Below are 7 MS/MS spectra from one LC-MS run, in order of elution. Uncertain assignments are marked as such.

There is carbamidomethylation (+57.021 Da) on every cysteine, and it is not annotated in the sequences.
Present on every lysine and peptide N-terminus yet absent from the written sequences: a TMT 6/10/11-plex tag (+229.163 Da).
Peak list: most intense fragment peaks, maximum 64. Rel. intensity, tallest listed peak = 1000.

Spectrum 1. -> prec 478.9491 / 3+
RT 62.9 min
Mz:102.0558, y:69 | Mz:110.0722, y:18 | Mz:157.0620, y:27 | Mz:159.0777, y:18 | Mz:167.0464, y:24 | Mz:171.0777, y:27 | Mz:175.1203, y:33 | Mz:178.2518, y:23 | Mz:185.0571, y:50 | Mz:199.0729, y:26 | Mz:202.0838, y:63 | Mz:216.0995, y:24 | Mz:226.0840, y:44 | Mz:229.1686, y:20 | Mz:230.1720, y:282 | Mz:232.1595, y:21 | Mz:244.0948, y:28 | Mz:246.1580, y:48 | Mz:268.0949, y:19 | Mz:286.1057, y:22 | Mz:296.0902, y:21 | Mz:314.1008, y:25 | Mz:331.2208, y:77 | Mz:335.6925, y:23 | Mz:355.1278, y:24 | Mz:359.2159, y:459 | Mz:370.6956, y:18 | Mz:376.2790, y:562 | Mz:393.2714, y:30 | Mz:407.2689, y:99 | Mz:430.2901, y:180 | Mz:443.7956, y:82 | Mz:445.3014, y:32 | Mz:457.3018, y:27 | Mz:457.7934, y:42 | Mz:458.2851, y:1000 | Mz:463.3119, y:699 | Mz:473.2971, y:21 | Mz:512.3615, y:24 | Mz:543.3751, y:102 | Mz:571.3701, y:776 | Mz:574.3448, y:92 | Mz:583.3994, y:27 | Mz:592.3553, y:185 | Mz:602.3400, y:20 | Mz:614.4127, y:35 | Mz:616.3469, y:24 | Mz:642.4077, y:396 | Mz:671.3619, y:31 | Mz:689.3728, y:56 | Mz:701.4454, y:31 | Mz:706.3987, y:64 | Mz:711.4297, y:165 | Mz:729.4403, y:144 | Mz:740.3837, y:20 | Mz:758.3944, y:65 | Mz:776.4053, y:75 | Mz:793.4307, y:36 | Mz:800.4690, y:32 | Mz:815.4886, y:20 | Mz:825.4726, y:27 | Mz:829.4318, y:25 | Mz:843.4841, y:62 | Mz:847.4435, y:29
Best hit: EVIASNESK
Posterior probability: 99%
Could also be: none
Error: +8.6 ppm; Neutral mass: 1433.825 Da
Peaks accounted for:
y1	376.2790
y2	463.3119
y2++	232.1595
y3	592.3553
y4	706.3987
y5	793.4307
b1	359.2159
b2	458.2851
b3	571.3701
b4	642.4077
b5	729.4403
b6	843.4841
y2-H2O	445.3014
y3-H2O	574.3448
y4-NH3	689.3728
y5-NH3	776.4053
y6-NH3	847.4435
b5-H2O	711.4297
b6-H2O	825.4726
a1	331.2208
a2	430.2901
a3	543.3751
a4	614.4127
a5	701.4454
a6	815.4886
internal AS	159.0777
internal SN	202.0838
internal NE-CO	216.0995
internal NE-H2O	226.0840
internal NE	244.0948
imm E	102.0558
cleaved tag	230.1720

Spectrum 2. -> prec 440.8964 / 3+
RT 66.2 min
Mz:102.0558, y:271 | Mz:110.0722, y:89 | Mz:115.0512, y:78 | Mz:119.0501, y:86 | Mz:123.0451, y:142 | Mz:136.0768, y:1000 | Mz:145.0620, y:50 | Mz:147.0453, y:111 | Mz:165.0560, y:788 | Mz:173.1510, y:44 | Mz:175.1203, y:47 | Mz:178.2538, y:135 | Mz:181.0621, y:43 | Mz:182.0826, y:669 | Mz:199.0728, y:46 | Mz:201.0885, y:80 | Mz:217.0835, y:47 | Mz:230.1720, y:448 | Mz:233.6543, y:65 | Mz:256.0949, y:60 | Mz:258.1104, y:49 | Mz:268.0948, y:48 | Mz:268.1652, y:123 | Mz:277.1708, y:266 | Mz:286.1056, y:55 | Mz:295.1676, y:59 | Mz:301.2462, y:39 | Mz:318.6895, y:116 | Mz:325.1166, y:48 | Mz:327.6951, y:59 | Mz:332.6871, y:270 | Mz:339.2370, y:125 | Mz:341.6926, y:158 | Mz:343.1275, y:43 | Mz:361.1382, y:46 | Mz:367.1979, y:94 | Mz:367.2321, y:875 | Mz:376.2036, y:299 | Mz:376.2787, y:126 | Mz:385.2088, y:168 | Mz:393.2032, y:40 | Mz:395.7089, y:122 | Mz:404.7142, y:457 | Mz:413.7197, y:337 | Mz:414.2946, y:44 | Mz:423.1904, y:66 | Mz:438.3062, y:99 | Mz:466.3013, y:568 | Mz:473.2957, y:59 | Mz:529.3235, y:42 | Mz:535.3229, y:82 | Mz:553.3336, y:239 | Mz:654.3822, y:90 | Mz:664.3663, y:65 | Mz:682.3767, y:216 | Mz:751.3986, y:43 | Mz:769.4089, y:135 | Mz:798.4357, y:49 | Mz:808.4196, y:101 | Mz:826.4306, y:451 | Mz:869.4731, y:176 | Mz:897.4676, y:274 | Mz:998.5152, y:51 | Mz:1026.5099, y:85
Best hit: HVSESGAELY
Posterior probability: 99%
Could also be: none
Error: +8.6 ppm; Neutral mass: 1319.667 Da
Peaks accounted for:
y1	182.0826
y2	295.1676
b1	367.2321
b2	466.3013
b2++	233.6543
b3	553.3336
b3++	277.1708
b4	682.3767
b4++	341.6926
b5	769.4089
b5++	385.2088
b6	826.4306
b6++	413.7197
b7	897.4676
b8	1026.5099
b3-H2O	535.3229
b3-H2O++	268.1652
b4-H2O	664.3663
b4-H2O++	332.6871
b5-H2O	751.3986
b5-H2O++	376.2036
b6-H2O	808.4196
b6-H2O++	404.7142
a1	339.2370
a2	438.3062
a4	654.3822
a6	798.4357
a7	869.4731
a8	998.5152
internal SG	145.0620
internal SE-H2O	199.0728
internal AE	201.0885
internal SE	217.0835
internal GAE	258.1104
internal SESG	361.1382
imm E	102.0558
imm H	110.0722
imm Y	136.0768
cleaved tag	230.1720

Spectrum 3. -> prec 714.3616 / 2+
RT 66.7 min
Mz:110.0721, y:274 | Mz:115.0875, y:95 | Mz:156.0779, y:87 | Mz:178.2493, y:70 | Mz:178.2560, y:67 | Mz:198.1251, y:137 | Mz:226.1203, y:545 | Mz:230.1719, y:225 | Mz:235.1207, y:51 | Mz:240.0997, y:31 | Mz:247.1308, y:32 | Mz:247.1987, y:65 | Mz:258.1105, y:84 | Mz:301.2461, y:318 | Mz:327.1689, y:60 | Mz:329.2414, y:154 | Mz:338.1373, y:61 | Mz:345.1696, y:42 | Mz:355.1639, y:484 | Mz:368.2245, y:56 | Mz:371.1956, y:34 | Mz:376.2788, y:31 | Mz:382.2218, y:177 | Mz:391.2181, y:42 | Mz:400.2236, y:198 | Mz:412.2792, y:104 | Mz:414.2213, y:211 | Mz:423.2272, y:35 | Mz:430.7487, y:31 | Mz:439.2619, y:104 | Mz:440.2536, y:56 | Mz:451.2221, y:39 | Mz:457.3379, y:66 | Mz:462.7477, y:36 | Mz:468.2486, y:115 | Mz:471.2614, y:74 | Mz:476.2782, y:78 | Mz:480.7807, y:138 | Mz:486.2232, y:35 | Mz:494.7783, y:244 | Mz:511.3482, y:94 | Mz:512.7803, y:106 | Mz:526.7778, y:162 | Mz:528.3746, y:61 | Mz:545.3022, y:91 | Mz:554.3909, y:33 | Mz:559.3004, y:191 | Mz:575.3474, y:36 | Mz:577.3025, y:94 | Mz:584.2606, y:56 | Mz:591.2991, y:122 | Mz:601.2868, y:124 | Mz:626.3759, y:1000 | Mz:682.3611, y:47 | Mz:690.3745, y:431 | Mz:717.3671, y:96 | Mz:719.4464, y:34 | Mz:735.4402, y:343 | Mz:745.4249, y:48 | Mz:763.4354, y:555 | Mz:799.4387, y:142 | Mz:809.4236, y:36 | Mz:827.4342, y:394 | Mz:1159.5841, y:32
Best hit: VM[Oxidation]VDHPQEID
Posterior probability: 99%
Could also be: none
Error: +8.5 ppm; Neutral mass: 1426.709 Da
Peaks accounted for:
y2	247.1308
y5	601.2868
b1	329.2414
b2	476.2782
b3	575.3474
b4	690.3745
b5	827.4342
b5++	414.2213
b6++	462.7477
b7++	526.7778
b8++	591.2991
y4-H2O	486.2232
y5-NH3	584.2606
b2-CH4SO	412.2792
b3-CH4SO	511.3482
b4-CH4SO	626.3759
b5-CH4SO	763.4354
b5-H2O	809.4236
a1	301.2461
a5	799.4387
prec-CH4SO++	682.3611
internal PQE	355.1639
internal QEI	371.1956
internal PQEI	468.2486
imm H	110.0721
cleaved tag	230.1719

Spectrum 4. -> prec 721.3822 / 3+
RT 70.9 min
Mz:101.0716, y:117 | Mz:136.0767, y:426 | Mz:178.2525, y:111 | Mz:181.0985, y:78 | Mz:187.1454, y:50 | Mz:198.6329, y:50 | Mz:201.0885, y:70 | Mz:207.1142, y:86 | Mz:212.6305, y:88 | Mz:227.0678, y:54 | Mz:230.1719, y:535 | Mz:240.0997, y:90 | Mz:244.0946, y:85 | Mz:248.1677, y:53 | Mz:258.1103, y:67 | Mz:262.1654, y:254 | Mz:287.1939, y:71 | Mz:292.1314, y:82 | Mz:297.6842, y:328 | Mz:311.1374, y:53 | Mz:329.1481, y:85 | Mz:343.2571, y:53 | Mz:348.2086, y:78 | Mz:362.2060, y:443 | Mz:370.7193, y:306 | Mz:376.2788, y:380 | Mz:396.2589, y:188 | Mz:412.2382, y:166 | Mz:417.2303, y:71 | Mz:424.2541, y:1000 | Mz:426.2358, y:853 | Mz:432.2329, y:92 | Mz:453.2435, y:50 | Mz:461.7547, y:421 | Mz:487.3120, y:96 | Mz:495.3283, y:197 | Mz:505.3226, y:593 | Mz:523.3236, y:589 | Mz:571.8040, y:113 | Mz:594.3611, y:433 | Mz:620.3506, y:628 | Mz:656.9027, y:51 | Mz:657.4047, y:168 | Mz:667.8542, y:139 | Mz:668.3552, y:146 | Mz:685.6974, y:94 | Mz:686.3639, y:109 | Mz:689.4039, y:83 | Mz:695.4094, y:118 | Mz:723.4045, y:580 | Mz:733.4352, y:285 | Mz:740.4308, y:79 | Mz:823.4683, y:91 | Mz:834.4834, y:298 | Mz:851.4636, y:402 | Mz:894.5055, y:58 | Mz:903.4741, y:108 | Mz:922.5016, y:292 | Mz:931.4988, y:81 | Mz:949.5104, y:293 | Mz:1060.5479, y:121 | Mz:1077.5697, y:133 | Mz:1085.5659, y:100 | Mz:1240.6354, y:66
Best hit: GHVAEQAYQDTLDEK
Posterior probability: 99%
Could also be: none
Error: +8.8 ppm; Neutral mass: 2161.125 Da
Peaks accounted for:
y1	376.2788
y2	505.3226
y3	620.3506
y4	733.4352
y5	834.4834
y6	949.5104
y7	1077.5697
y8	1240.6354
b1	287.1939
b2	424.2541
b2++	212.6305
b3	523.3236
b3++	262.1654
b4	594.3611
b4++	297.6842
b5	723.4045
b5++	362.2060
b6	851.4636
b6++	426.2358
b7	922.5016
b7++	461.7547
b8	1085.5659
y2-H2O	487.3120
y6-H2O	931.4988
y7-NH3	1060.5479
b6-H2O++	417.2303
b7-NH3++	453.2435
a2	396.2589
a3	495.3283
a5	695.4094
a6	823.4683
a7	894.5055
internal AE	201.0885
internal EQ-H2O	240.0997
internal QD	244.0946
internal EQ	258.1103
internal YQ	292.1314
internal AEQ-H2O	311.1374
internal AEQ	329.1481
imm Q	101.0716
imm Y	136.0767
cleaved tag	230.1719

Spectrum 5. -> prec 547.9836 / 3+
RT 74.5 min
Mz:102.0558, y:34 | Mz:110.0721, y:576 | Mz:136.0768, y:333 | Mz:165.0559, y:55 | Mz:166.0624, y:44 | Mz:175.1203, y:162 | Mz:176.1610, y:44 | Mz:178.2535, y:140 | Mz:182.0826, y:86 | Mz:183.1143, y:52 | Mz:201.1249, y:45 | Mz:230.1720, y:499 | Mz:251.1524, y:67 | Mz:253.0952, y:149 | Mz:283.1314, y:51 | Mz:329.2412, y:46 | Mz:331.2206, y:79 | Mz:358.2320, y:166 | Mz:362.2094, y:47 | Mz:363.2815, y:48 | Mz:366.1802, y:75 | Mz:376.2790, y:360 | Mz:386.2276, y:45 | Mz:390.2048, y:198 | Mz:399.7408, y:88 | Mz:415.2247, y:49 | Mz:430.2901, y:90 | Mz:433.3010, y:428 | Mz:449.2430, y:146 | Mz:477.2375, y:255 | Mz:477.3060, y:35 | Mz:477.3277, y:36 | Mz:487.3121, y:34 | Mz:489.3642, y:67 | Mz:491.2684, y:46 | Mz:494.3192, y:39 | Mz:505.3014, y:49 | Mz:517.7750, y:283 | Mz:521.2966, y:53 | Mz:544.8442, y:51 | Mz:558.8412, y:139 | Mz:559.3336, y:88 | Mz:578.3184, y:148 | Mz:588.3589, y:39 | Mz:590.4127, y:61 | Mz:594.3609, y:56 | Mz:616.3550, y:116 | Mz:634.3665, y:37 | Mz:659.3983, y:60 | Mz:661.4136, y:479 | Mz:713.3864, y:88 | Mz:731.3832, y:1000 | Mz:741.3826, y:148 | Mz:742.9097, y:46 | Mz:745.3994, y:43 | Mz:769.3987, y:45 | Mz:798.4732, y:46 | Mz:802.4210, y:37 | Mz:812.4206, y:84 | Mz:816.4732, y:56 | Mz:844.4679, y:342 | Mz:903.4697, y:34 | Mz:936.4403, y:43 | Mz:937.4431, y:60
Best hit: TVEGDIHDIGK
Posterior probability: 65%
Could also be: TVEGDLHDIGK (30%)
Leucine and isoleucine cannot be told apart here.
Neutral mass: 1640.929 Da
Peaks accounted for for the leading candidate:
y1	376.2790
y2	433.3010
y4	661.4136
y5	798.4732
y5++	399.7408
b1	331.2206
b2	430.2901
b3	559.3336
b4	616.3550
b5	731.3832
b6	844.4679
b7++	491.2684
a4	588.3589
a6	816.4732
internal IH	251.1524
internal HD	253.0952
internal DIH	366.1802
imm E	102.0558
imm H	110.0721
cleaved tag	230.1720

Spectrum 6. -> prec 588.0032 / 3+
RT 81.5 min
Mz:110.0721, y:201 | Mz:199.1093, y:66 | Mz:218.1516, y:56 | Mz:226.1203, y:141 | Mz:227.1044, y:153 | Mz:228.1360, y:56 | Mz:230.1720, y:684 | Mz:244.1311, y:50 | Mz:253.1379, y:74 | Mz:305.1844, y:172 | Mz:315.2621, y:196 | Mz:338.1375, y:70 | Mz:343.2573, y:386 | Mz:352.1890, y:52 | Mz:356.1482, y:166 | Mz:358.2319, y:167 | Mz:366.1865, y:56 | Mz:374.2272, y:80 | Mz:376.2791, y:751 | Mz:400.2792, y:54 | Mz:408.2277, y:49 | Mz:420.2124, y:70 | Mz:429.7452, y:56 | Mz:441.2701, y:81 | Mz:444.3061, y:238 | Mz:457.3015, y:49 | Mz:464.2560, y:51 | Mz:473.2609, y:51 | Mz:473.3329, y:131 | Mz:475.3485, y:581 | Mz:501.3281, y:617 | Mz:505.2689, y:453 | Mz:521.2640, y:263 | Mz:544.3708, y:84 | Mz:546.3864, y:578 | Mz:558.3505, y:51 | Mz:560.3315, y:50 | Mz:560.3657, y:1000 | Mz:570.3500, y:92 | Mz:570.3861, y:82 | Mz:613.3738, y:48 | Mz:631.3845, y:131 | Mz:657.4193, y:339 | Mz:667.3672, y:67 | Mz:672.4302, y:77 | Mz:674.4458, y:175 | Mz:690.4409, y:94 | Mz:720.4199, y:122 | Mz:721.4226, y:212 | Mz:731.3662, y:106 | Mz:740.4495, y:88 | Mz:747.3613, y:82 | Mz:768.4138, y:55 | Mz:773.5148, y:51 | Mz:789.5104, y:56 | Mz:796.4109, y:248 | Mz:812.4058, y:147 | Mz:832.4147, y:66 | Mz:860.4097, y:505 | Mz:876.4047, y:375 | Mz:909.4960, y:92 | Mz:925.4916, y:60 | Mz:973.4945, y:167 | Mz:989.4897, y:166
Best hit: QM[Oxidation]P[Oxidation]EEIVQAVK
Posterior probability: 55%
Could also be: other (45%)
Neutral mass: 1760.988 Da
Peaks accounted for:
y1	376.2791
y2	475.3485
y3	546.3864
y4	674.4458
y5	773.5148
b1	358.2319
b2	505.2689
b4	747.3613
b5	876.4047
b6	989.4897
y4-NH3	657.4193
b2-CH4SO	441.2701
b5-CH4SO	812.4058
b6-CH4SO	925.4916
cleaved tag	230.1720

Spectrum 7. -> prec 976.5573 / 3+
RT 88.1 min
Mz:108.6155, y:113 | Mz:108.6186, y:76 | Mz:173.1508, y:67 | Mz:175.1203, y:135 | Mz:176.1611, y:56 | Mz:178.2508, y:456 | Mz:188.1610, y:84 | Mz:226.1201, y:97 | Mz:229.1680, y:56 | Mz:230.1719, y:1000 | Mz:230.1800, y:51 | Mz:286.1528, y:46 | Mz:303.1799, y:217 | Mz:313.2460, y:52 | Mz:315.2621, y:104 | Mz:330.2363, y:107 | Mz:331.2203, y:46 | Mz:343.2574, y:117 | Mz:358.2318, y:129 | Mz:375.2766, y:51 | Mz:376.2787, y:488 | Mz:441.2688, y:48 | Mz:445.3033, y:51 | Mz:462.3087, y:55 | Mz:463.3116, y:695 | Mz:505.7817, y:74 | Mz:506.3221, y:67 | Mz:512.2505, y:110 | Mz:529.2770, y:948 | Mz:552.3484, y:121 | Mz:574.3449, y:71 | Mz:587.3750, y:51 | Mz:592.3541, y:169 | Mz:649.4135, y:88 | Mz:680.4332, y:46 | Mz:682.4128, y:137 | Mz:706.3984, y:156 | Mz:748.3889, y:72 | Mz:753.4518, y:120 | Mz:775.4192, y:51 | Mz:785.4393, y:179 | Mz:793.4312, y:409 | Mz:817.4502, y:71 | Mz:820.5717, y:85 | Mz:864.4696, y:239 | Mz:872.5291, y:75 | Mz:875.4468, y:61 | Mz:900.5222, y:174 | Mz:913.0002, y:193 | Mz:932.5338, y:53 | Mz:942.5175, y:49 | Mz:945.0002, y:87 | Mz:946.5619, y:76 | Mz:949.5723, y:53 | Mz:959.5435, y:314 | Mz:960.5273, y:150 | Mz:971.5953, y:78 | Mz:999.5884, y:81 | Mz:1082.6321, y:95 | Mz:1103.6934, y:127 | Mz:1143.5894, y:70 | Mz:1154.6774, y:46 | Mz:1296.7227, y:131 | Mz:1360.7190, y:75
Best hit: LTTSH[Oxidation]PQVTAELVSDPADSKK
Posterior probability: 35%
Could also be: other (65%)
Neutral mass: 2926.650 Da
Peaks accounted for:
y1	376.2787
y3	820.5717
y6	1103.6934
y6++	552.3484
b1	343.2574
b5	785.4393
b7++	505.7817
a1	315.2621
cleaved tag	230.1719

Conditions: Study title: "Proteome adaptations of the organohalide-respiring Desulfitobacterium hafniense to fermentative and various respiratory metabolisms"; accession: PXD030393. Sample origin: Desulfitobacterium hafniense DCB-2. Sample details: strain: DCB-2; material: cells; extract: OFF-Gel peptide fraction; fraction: 02. The protease here was trypsin. Peptides were fragmented with HCD and the spectra were recorded on Orbitrap Fusion Lumos.